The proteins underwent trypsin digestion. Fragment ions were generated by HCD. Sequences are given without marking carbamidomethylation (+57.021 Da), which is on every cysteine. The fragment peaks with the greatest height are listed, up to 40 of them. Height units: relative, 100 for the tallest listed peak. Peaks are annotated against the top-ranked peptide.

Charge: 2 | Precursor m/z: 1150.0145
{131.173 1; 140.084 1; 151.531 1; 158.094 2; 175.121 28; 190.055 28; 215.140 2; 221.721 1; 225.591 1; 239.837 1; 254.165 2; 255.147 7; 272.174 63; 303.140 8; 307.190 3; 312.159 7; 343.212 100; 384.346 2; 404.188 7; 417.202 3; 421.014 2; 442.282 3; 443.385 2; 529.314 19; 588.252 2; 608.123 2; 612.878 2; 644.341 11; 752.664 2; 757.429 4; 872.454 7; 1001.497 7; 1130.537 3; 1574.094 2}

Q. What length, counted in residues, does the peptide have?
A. Number of residues: 22.

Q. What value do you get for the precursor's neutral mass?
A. Evaluating 2 × (m/z − 1.00728) gives 2298.014 Da.

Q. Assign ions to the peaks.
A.
175.121: y1+ +R
272.174: y2+ +P
343.212: y3+ +A
442.282: y4+ +V
529.314: y5+ +S
644.341: y6+ +D
757.429: y7+ +L
872.454: y8+ +D
1001.497: y9+ +E
1130.537: y10+ +E
190.055: b1+ +(+42.01)-M(+15.99)
303.140: b2+ +L
404.188: b3+ +T
158.094: y1-NH3+
254.165: y2-H2O+
255.147: y2-NH3+
215.140: internal LT
417.202: internal LTDS

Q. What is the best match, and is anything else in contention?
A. (+42.01)-M(+15.99)LTDSGGGGTSFEEDLDSVAPR (high, 99%)

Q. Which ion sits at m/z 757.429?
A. The identity of the m/z 757.429 peak is y7+: the last 7 residues (LDSVAPR), charge 1+.

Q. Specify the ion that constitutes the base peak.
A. m/z 343.212 = y3+; the last 3 residues (APR), charge 1+.